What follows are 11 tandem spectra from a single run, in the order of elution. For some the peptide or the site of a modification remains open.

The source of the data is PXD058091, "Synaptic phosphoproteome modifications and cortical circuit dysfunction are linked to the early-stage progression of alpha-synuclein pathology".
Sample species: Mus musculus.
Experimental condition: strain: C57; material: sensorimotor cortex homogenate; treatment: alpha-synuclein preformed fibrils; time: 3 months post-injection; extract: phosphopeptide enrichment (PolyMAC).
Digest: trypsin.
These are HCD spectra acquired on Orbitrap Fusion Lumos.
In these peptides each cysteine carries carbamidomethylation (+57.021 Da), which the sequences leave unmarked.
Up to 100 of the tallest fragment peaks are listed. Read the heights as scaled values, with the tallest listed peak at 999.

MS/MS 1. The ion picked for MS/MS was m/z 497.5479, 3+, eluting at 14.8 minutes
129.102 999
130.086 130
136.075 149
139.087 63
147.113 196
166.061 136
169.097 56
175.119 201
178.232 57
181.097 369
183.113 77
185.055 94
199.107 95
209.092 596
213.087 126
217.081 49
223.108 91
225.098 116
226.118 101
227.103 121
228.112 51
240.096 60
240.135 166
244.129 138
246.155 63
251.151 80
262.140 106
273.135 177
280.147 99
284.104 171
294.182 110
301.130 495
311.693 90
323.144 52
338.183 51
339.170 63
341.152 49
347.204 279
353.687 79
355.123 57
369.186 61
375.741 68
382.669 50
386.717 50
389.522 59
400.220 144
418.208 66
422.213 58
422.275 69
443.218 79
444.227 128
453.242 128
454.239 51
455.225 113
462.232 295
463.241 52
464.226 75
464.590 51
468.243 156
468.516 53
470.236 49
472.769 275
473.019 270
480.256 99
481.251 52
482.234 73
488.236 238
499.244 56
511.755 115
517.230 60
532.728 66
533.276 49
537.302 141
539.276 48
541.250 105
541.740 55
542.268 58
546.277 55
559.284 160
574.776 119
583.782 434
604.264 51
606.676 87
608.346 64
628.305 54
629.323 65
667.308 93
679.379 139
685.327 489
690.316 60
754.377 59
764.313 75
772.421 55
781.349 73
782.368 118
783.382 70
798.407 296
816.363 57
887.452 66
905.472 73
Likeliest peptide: EPGSSHLGS[Phospho]PDTAR, probability 0.99
Share of listed intensity explained: 31%
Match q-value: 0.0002
Organism: Mus musculus
Peak labels:
  175.119 y1
  199.107 a2
  209.092 b2-18
  223.108 y4-17^2+
  227.103 b2
  246.155 y2
  280.147 y5^2+
  338.183 internal SHL
  347.204 y3
  444.227 y4-18
  462.232 y4
  468.243 y9-98^2+
  511.755 y10-98^2+
  517.230 y9^2+
  542.268 y5-17
  559.284 y5
  583.782 y12-98^2+
  604.264 y11^2+
  628.305 y6-98
  685.327 y7-98
  690.316 b7-18
  798.407 y8-98

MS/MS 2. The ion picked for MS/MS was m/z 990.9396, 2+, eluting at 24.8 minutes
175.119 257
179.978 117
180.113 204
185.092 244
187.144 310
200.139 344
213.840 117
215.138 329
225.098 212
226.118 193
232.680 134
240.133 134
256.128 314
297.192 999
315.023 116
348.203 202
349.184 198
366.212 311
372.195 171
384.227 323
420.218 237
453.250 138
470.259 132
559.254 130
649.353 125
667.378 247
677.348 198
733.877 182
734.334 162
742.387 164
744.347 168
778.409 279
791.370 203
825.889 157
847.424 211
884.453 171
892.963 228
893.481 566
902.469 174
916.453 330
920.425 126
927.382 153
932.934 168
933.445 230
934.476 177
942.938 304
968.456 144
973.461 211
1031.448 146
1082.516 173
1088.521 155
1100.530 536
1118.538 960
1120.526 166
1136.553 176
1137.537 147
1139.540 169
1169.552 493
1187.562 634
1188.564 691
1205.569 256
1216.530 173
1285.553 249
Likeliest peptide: TLSPAKS[Phospho]PSSS[Phospho]TGSIASSR, probability 0.75; alternatively TLSPAKS[Phospho]PSS[Phospho]STGSIASSR, probability 0.10; alternatively TLSPAKS[Phospho]PS[Phospho]SSTGSIASSR, probability 0.05; alternatively TLSPAKS[Phospho]PSSST[Phospho]GSIASSR, probability 0.05
The fragments leave the site open.
Organism: Mus musculus
Peak labels (first sequence):
  175.119 y1
  187.144 a2
  215.138 b2
  256.128 internal SPA
  297.192 internal PAK
  349.184 y3
  384.227 internal SPAK
  420.218 y4
  470.259 b5
  667.378 b7-98
  677.348 y7
  778.409 y8
  791.370 y16-98^2+
  847.424 y9-98
  927.382 y9-18
  934.476 y10-98
  1118.538 y12-98
  1216.530 y12
  1285.553 y13-98

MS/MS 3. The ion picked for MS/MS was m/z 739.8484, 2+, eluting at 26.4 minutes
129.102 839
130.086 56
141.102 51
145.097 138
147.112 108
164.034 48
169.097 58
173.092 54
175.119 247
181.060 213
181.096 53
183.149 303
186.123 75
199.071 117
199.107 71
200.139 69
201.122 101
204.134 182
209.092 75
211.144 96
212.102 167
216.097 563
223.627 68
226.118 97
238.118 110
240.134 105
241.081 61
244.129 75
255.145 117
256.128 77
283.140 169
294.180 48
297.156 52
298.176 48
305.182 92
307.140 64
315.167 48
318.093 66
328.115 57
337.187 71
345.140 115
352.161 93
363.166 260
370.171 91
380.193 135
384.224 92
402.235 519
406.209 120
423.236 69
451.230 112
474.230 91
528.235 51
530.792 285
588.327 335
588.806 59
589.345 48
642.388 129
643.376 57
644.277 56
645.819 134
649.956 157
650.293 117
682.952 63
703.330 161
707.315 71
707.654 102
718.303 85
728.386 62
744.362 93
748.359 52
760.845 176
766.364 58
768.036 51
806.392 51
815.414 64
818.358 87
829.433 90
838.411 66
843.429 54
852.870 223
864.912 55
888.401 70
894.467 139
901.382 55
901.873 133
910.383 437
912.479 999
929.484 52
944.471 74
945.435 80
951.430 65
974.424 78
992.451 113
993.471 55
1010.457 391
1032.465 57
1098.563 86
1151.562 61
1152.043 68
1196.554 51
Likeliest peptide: GGPASVPSAS[Phospho]PGTSVK, probability 0.90
Share of listed intensity explained: 32%
Organism: Mus musculus
Peak labels:
  129.102 y1-18
  130.086 y1-17
  147.112 y1
  212.102 b3
  226.118 internal GPA
  238.118 internal PAS-18
  255.145 a4
  256.128 internal PAS
  283.140 b4
  352.161 b5-18
  370.171 b5
  451.230 b6-18
  588.327 y6
  728.386 y8-98
  815.414 y9-98
  912.479 y10-98
  992.451 y10-18
  1010.457 y10
  1098.563 y12-98
  1196.554 y12

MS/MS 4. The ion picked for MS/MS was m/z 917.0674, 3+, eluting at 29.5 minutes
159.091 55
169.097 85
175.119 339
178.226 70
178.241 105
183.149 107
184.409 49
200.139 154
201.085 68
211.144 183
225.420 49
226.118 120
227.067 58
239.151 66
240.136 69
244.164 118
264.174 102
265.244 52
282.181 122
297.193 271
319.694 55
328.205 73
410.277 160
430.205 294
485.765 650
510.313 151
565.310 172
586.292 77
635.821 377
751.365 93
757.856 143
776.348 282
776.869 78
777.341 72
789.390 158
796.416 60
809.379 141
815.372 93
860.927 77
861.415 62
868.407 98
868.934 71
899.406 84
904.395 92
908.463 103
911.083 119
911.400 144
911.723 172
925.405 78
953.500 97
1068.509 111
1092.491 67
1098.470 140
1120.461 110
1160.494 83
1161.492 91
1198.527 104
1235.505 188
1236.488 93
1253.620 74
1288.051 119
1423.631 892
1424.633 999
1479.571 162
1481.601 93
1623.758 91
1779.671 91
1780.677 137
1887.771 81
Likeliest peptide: RSADCSVQTDDEDNADWEQPVRR, probability 0.90
Share of listed intensity explained: 39%
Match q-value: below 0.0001
Organism: Mus musculus
Peak labels:
  159.091 immonium W
  175.119 y1
  264.174 y4^2+
  319.694 y5-17^2+
  328.205 y5^2+
  430.205 b4
  485.765 y7^2+
  510.313 y4-17
  635.821 y10^2+
  757.856 y12^2+
  776.348 b7
  815.372 y13^2+
  904.395 b8
  911.400 precursor-17^3+
  953.500 y7-17
  1068.509 y8-17
  1120.461 b10
  1160.494 y19^2+
  1235.505 b11
  1253.620 y10-17
  1288.051 b22^2+
  1479.571 b13
  1779.671 b16
  1780.677 b16 13C

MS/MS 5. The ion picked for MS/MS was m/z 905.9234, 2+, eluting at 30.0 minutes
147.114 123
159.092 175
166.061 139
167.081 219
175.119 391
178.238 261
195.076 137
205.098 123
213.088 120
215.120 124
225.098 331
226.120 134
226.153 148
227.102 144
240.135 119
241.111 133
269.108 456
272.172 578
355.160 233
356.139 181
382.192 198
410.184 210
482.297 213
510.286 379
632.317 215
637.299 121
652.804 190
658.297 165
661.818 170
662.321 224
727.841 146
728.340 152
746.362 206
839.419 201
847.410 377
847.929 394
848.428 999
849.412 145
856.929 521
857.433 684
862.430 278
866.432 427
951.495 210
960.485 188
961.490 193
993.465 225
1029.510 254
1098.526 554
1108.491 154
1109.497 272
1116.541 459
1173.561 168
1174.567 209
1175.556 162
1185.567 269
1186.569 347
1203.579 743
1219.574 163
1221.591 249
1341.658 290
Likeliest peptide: KLMHSSS[Phospho]LTNSCIPR, probability 0.80; alternatively KLMHSS[Phospho]SLTNSCIPR, probability 0.15
The fragments leave the site open.
Organism: Mus musculus
Peak labels (first sequence):
  175.119 y1
  272.172 y2
  356.139 internal MHS
  382.192 internal LMH
  510.286 b4
  632.317 y5
  746.362 y6
  847.410 y7
  856.929 precursor-98^2+
  857.433 precursor-98^2+ 13C
  960.485 y8
  961.490 y8 13C
  1029.510 y9-98
  1116.541 y10-98
  1203.579 y11-98

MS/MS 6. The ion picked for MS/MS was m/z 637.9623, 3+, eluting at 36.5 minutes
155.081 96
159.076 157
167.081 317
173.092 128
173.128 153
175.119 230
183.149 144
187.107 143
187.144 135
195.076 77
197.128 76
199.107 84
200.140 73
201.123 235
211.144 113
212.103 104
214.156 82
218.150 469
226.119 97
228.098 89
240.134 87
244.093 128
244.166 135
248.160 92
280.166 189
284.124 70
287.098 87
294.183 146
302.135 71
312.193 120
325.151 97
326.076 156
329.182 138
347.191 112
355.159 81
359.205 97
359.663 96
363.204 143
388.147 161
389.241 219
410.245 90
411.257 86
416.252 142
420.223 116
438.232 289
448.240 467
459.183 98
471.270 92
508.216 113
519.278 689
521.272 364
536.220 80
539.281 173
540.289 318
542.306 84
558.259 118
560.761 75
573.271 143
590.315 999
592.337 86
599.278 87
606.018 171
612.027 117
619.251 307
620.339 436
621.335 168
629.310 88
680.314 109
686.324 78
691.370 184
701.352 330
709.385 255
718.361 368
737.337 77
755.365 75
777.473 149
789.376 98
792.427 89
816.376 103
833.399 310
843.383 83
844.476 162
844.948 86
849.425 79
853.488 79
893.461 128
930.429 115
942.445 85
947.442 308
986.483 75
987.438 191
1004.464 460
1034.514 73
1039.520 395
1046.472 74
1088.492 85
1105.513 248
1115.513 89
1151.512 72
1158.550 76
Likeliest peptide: TGS[Phospho]PLTVATGNDQAATEAK, probability 0.95
Share of listed intensity explained: 49%
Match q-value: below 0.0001
Organism: Mus musculus
Peak labels:
  155.081 internal AT-18
  159.076 b2
  173.092 internal AT
  183.149 internal PL-28
  200.140 y2-18
  201.123 y2-17
  211.144 internal PL
  218.150 y2
  228.098 b3-98
  244.093 internal DQ
  284.124 internal ATE-18
  287.098 internal GND
  294.183 internal PLT-18
  302.135 internal ATE
  312.193 internal PLT
  325.151 b4-98
  326.076 b3
  329.182 y3-18
  347.191 y3
  388.147 internal TGND
  438.232 b5-98
  448.240 y4
  519.278 y5
  539.281 b6-98
  590.315 y6
  619.251 b6-18
  629.310 y13-18^2+
  701.352 y7-17
  709.385 b8-98
  816.376 y8-17
  833.399 y8
  947.442 y9
  987.438 y10-17
  1004.464 y10
  1088.492 y11-17
  1105.513 y11

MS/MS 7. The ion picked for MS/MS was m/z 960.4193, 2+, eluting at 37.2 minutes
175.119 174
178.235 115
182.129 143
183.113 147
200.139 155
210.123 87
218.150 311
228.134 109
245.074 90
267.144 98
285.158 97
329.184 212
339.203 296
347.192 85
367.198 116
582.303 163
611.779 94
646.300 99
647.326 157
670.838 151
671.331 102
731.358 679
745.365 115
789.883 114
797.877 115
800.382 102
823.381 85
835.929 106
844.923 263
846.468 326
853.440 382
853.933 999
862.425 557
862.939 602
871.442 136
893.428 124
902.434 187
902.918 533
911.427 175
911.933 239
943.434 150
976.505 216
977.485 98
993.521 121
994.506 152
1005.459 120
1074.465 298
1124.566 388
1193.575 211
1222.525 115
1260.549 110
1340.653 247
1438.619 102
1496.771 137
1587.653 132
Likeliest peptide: QVGVFS[Phospho]PARS[Phospho]PGTEEAK, probability 0.98
Share of listed intensity explained: 27%
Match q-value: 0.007
Organism: Mus musculus
Peak labels:
  200.139 a2
  210.123 b2-18
  218.150 y2
  228.134 b2
  267.144 b3-18
  285.158 b3
  329.184 y3-18
  347.192 y3
  367.198 b4-17
  611.779 y11^2+
  731.358 y7
  800.382 y8-98
  911.427 precursor-98^2+
  911.933 precursor-98^2+ 13C
  1005.459 b9-17
  1124.566 y11-98

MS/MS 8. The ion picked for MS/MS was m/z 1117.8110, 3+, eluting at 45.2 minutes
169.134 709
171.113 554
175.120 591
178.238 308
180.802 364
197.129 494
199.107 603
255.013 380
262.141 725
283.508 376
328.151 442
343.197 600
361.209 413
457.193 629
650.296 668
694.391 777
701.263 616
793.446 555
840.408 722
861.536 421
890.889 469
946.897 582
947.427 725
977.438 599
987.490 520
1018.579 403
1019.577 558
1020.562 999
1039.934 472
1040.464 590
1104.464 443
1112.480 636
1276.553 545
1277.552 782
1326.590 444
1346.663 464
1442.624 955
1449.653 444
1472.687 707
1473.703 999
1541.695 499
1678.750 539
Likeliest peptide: VPTEEEDGSSLEADMECPNQRPTESSDVDK, probability 0.90
Share of listed intensity explained: 41%
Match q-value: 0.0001
Organism: Mus musculus
Peak labels:
  169.134 a2
  197.129 b2
  262.141 y2
  328.151 internal PTE
  343.197 y3-18
  361.209 y3
  457.193 internal PTEE
  650.296 y6
  701.263 internal PTEEED
  946.897 y16^2+
  977.438 y9
  1039.934 y18^2+
  1104.464 y19^2+
  1276.553 y23^2+
  1326.590 b13-18
  1472.687 y13
  1473.703 y13 13C

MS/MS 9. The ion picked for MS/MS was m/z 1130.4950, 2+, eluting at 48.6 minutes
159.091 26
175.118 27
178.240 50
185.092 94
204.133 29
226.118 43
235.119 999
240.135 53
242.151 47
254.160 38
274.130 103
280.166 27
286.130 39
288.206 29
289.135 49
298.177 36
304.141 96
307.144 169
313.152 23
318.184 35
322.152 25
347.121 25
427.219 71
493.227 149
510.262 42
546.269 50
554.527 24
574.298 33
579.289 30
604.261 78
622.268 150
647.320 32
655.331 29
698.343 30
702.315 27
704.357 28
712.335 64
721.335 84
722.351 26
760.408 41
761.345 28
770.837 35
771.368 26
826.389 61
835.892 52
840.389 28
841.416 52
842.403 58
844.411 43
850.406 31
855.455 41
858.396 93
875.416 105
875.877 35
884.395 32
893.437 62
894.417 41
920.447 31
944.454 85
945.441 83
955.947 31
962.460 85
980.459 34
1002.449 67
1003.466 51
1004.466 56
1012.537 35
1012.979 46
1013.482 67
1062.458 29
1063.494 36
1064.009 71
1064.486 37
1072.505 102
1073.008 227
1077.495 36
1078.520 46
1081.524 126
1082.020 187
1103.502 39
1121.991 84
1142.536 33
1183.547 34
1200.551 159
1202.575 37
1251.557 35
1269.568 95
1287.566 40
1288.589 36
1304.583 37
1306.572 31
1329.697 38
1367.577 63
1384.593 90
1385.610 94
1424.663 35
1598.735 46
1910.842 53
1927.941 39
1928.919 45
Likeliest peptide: HPSIETLDS[Phospho]PTGSHVEWCK, probability 0.99
Share of listed intensity explained: 52%
Organism: Mus musculus
Peak labels:
  159.091 immonium W
  185.092 internal PS
  235.119 b2
  280.166 internal PSI-18
  289.135 y2-18
  298.177 internal PSI
  304.141 b3-18
  307.144 y2
  322.152 b3
  347.121 internal WC
  427.219 internal PSIE
  493.227 y3
  546.269 b5-18
  579.289 internal PTGSHV
  604.261 y4-18
  622.268 y4
  647.320 b6-18
  721.335 y5
  760.408 b7-18
  840.389 y6-18
  858.396 y6
  875.416 b8-18
  884.395 b16^2+
  893.437 b8
  945.441 y7
  962.460 b9-98
  1002.449 y8
  1012.979 y18-98^2+
  1013.482 y18-98^2+ 13C
  1103.502 y9
  1121.991 precursor-17^2+
  1200.551 y10
  1269.568 y11-98
  1384.593 b13-18
  1598.735 y14-98

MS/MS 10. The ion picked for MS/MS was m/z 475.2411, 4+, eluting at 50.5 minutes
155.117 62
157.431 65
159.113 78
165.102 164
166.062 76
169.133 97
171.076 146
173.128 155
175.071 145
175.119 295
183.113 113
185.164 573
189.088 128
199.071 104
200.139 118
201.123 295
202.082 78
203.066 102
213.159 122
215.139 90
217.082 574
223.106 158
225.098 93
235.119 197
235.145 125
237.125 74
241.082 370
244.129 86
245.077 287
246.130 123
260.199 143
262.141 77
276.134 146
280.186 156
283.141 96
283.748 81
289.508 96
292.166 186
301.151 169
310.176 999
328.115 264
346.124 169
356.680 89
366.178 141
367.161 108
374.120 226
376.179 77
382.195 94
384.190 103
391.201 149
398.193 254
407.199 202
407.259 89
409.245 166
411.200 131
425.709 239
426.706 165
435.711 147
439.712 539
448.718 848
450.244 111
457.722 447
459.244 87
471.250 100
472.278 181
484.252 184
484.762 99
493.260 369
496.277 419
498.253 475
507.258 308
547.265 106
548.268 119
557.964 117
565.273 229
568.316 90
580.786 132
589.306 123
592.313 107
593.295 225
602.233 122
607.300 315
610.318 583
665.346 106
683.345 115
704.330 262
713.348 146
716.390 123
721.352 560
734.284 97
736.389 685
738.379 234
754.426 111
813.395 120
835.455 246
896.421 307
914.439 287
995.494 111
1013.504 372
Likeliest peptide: DSKPHFTTVFQNSVYK, probability 0.99
Share of listed intensity explained: 42%
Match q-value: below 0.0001
Organism: Mus musculus
Peak labels:
  175.071 a2
  203.066 b2
  283.141 b5^2+
  292.166 y2-18
  301.151 internal NSV
  310.176 y2
  356.680 b6^2+
  398.193 b7-18^2+
  407.199 b7^2+
  409.245 y3
  448.718 b8-18^2+
  450.244 internal SKPH
  457.722 b8^2+
  484.252 y8-17^2+
  496.277 y4
  498.253 b9-18^2+
  507.258 b9^2+
  547.265 b5-18
  565.273 b5
  580.786 b10^2+
  592.313 y5-18
  593.295 y5-17
  610.318 y5
  721.352 y6-17
  738.379 y6
  813.395 b7
  896.421 b8-18
  914.439 b8
  995.494 b9-18
  1013.504 b9

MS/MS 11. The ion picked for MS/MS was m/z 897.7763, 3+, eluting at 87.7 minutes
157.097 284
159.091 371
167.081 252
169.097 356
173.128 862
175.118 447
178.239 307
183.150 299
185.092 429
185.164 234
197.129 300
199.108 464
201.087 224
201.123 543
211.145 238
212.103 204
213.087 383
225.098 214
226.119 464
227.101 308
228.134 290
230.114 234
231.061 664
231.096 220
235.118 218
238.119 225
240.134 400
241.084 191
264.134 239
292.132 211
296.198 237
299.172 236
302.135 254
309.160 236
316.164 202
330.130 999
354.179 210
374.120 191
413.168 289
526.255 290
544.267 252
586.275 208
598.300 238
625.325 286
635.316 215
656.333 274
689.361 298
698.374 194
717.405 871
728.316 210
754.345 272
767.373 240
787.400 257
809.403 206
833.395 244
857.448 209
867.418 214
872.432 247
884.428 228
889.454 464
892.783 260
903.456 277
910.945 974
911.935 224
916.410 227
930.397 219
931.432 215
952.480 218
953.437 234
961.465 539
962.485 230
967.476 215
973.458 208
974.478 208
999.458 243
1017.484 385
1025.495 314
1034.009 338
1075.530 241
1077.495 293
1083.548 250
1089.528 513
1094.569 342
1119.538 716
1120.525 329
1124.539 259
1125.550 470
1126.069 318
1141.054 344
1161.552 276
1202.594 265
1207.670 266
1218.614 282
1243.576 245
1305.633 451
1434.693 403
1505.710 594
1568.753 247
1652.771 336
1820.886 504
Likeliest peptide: NDVITVQTPAFAESVTEGDVRWEK, probability 0.90
Share of listed intensity explained: 26%
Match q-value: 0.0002
Organism: Mus musculus
Peak labels:
  159.091 immonium W
  316.164 internal PAF
  526.255 b5-17
  625.325 b6-17
  717.405 y5
  872.432 y7-17
  889.454 y7
  910.945 y16^2+
  952.480 y17-18^2+
  961.465 y17^2+
  1025.495 y18^2+
  1119.538 y9
  1125.550 y20^2+
  1218.614 y10
  1305.633 y11
  1434.693 y12
  1505.710 y13
  1652.771 y14
  1820.886 y16